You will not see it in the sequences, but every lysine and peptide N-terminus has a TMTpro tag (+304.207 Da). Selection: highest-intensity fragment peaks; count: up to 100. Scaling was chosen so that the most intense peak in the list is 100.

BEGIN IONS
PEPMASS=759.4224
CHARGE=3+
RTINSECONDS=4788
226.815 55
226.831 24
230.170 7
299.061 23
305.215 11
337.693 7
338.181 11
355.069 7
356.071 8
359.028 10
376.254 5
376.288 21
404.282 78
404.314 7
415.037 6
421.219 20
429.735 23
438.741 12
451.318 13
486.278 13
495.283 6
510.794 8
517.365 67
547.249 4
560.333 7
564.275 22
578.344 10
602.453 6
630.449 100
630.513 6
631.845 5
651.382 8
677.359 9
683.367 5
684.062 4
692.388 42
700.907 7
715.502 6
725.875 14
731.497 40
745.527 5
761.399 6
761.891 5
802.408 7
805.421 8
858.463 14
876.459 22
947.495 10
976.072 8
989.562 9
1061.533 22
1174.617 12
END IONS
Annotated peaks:
ion	m/z
y2 +YR	338.181
y4 +PE	564.275
y5 +I	677.359
y6 +Q	805.421
y8 +AA	947.495
y9 +N	1061.533
y10 +L	1174.617
y12(2+) +LI	700.907
b1 +A	376.254
b3 +TT	578.344
b4 +N	692.388
b6 +PS	876.459
b7 +L	989.562
y4-NH3	547.249
y7-H2O(2+)	429.735
b3-H2O	560.333
b6-H2O	858.463
intact tag	305.215
Interpretation: ATTNPSLILNAAQIPEYR (firm, 99%)
Modifications: only the fixed ones; Precursor mass error: -1.9 ppm; Explained intensity: 29%; Residues whose order the peaks leave open: P5-S6, P15-E16, Y17-R18

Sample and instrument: The digestion used trypsin. The instrument in this experiment was Orbitrap Fusion Lumos.